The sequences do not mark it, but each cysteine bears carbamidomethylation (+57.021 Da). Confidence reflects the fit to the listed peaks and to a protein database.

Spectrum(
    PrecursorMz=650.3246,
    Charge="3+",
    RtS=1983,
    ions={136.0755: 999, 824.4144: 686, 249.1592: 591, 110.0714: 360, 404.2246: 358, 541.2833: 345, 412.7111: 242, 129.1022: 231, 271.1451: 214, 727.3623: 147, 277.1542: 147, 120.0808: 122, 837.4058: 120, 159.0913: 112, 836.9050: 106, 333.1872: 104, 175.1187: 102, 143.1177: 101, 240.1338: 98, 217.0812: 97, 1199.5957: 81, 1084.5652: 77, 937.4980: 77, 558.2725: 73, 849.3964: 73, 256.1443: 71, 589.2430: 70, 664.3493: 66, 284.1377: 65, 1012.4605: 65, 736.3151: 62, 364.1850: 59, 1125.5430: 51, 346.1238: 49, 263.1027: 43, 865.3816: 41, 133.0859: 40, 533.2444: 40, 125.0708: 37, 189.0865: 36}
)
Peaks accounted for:
* 136.0755 = imm(Y)
* 824.4144 = y7
* 249.1592 = a2
* 110.0714 = imm(H)
* 404.2246 = y4
* 541.2833 = y5
* 412.7111 = y7++
* 271.1451 = y5++
* 727.3623 = y6
* 277.1542 = b2
* 120.0808 = imm(F)
* 837.4058 = y14++ 13C
* 159.0913 = imm(W)
* 836.9050 = y14++
* 333.1872 = y3
* 175.1187 = y1
* 217.0812 = int. SE
* 1199.5957 = y10
* 1084.5652 = y9
* 937.4980 = y8
* 558.2725 = y14+++
* 256.1443 = int. PW-CO
* 664.3493 = y11++
* 284.1377 = int. PW
* 1012.4605 = b8
* 364.1850 = b3
* 1125.5430 = b9
* 346.1238 = int. SEE
* 263.1027 = int. DF
* 189.0865 = int. SE-CO
Possible sequences:
  YLSEEKDFLPWHAASR - almost certain
Modifications: none; Explained intensity: 88%; Protein match: Thyrotropin-releasing hormone-degrading ectoenzyme (TRHDE, Q9UKU6); Organism: Homo sapiens; Order taken from the database: Y1-L2, A14-S15

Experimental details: Sample from Homo sapiens. Recorded for this sample: material: urine; clinical group: healthy; extract: protein fraction (ultrafiltration retentate, digested); fraction: fraction 7-9; method: LC-MS/MS, Q Exactive. Fragmented using HCD.